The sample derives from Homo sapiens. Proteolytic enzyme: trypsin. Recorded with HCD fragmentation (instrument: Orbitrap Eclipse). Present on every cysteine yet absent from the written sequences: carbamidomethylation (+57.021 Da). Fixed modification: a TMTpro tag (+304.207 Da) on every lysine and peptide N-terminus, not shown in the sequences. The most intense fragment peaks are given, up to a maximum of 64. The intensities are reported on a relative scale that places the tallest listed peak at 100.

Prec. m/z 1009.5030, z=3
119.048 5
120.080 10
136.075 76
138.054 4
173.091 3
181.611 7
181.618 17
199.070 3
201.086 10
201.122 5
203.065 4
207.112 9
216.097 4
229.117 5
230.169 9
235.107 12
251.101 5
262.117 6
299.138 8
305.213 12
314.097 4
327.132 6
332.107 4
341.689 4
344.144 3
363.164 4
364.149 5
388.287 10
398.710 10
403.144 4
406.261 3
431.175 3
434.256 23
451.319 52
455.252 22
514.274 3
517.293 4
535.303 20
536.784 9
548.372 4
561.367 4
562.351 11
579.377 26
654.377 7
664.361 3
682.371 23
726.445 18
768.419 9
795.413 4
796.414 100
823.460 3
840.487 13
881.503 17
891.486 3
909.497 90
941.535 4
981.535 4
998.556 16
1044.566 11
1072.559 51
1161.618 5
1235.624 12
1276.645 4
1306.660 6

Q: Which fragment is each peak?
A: y1 = 451.319; y2 = 579.377; y3 = 726.445; y4 = 840.487; y5 = 941.535; y6 = 998.556; y7 = 1161.618; y8 = 1276.645; b1 = 434.256; b2 = 535.303; b3 = 682.371; b4 = 796.414; b5 = 909.497; b6 = 1072.559; b7 = 1235.624; b8 = 1306.660; y2-H2O = 561.367; y2-NH3 = 562.351; y4-NH3 = 823.460; y6-NH3 = 981.535; b2-H2O = 517.293; b3-H2O = 664.361; b5-H2O = 891.486; a1 = 406.261; a3 = 654.377; a4 = 768.419; a5 = 881.503; a6 = 1044.566; internal AE-CO = 173.091; internal AE = 201.086; internal DL-CO = 201.122; internal SD = 203.065; internal YA-CO = 207.112; internal TN = 216.097; internal DL = 229.117; internal YA = 235.107; internal FN = 262.117; internal YY-CO = 299.138; internal ESD-H2O = 314.097; internal YY = 327.132; internal ESD = 332.107; internal DLD = 344.144; internal TFN = 363.164; internal YAE = 364.149; internal AESD = 403.144; internal SDLD = 431.175; imm(F) = 120.080; imm(Y) = 136.075; cleaved tag = 305.213

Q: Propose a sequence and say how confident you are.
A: ETFNLYYAESDLDYGTNFQK
Conf.: 0.99

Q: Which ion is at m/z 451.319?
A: m/z 451.319 corresponds to y1, i.e. the last residue (K), charge 1+.